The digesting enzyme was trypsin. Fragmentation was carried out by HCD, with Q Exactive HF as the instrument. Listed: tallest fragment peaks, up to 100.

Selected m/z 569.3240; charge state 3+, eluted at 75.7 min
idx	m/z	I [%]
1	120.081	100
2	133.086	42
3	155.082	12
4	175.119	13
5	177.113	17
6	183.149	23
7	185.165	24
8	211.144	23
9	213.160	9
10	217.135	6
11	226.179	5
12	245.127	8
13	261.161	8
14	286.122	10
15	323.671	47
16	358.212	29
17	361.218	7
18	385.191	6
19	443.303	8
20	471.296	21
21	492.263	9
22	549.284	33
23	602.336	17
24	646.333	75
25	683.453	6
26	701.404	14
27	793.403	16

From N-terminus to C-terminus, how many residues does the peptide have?
15 amino acid residues.

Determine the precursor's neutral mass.
Evaluating 3 × (m/z − 1.00728) gives 1704.950 Da.

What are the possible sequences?
  VLPLFLMVFPGMVSR (confidence 0.99)

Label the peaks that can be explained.
| m/z | ion |
|---|---|
| 120.081 | immonium F |
| 155.082 | int. PG |
| 175.119 | y1 |
| 183.149 | int. LP-CO |
| 185.165 | a2 |
| 211.144 | int. LP |
| 213.160 | b2 |
| 245.127 | y2-NH3 |
| 261.161 | int. LF |
| 286.122 | int. PGM |
| 323.671 | y6++ |
| 358.212 | int. PLF |
| 361.218 | y3 |
| 385.191 | int. PGMV |
| 471.296 | int. LPLF |
| 492.263 | y4 |
| 549.284 | y5 |
| 602.336 | int. PLFLM |
| 646.333 | y6 |
| 683.453 | b6 |
| 701.404 | int. PLFLMV |
| 793.403 | y7 |

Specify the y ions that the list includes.
y1, y3, y4, y5, y6 and y7.

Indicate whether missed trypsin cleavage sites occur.
None present.

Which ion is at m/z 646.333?
The m/z 646.333 peak is y6, meaning the last 6 residues (PGMVSR), charge 1+.